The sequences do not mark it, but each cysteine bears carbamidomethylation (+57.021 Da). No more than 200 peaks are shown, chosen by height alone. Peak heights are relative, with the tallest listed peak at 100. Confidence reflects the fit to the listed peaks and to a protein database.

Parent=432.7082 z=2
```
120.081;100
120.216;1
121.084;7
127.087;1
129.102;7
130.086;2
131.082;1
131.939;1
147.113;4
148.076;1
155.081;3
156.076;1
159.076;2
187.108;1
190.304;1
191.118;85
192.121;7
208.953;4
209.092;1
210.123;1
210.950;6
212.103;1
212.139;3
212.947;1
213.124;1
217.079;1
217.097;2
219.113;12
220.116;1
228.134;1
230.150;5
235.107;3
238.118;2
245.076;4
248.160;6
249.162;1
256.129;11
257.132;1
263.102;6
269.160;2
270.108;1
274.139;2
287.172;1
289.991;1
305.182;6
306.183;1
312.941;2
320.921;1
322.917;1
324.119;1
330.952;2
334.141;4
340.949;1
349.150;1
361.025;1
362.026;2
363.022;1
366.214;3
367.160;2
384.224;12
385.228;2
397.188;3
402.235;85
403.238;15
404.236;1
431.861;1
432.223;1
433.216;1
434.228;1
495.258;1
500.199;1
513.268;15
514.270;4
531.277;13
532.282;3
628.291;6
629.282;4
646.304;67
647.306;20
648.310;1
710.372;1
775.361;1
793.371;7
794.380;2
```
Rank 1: AFDEPGTK (prob. 0.99)
PTMs: none | Calculated mass: 863.4025 Da | Intensity explained: 92% | Bonds covered: 7 of 7 | Protein's organism: Homo sapiens | Measured neutral mass: 863.402 Da | Order taken from the database: none
Fragment assignments: imm(F) = 120.081, imm(F) 13C = 121.084, int(PG-CO) = 127.087, y(1)-H2O = 129.102, y(1)-NH3 = 130.086, int(GT-CO) = 131.082, y(1) = 147.113, int(PG) = 155.081, int(GT) = 159.076, a(2) = 191.118, a(2) 13C = 192.121, b(2) = 219.113, b(2) 13C = 220.116, y(2)-H2O = 230.150, int(FD-CO) = 235.107, int(PGT-H2O) = 238.118, int(DE) = 245.076, y(2) = 248.160, y(2) 13C = 249.162, int(PGT) = 256.129, int(PGT) 13C = 257.132, int(FD) = 263.102, y(3)-H2O = 287.172, y(3) = 305.182, y(3) 13C = 306.183, b(3) = 334.141, y(4)-H2O = 384.224, y(4)-H2O 13C = 385.228, y(7)++ = 397.188, y(4) = 402.235, y(4) 13C = 403.238, y(5)-H2O = 513.268, y(5)-H2O 13C = 514.270, y(5) = 531.277, y(5) 13C = 532.282, y(6)-H2O = 628.291, y(6)-NH3 = 629.282, y(6) = 646.304, y(6) 13C = 647.306, y(6) 13C2 = 648.310, y(7)-H2O = 775.361, y(7) = 793.371, y(7) 13C = 794.380

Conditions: Species: Homo sapiens. Precursors were fragmented using HCD.